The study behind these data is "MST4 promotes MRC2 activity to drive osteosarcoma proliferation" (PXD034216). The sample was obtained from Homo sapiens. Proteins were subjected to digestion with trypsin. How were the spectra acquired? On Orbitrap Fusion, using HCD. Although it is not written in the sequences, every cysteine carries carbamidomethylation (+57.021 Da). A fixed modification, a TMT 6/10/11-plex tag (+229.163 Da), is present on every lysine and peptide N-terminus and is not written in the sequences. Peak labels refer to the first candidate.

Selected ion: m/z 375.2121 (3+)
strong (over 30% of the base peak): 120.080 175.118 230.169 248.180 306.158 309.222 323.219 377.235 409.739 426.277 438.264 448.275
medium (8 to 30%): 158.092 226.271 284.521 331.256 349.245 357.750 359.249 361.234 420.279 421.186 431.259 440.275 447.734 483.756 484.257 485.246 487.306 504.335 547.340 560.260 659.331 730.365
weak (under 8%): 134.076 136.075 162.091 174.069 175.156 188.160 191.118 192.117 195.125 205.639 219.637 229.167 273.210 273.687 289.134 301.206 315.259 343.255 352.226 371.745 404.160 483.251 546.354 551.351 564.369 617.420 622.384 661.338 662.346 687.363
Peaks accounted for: imm(F) 120.080 | y1-NH3 158.092 | y1 175.118 | cleaved tag 230.169 | y2-NH3 289.134 | y2 306.158 | a1 349.245 | b4^2 352.226 | b1 377.235 | y3-NH3 404.160 | b5^2 409.739 | a2 420.279 | y3 421.186 | b2 448.275 | b3 547.340 | y4-NH3 560.260 | y5-NH3 659.331 | y6-NH3 730.365
Putative IDs: {"FAVRDMR": "99%"}
Modifications: only the fixed ones
Calculated mass: 1122.6171 Da
Mass error: -2.3 ppm
Intensity explained: 49%
Bonds covered: 6 of 6
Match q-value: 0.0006
Neutral mass: 1122.614 Da
Order not fixed by the main ion series: none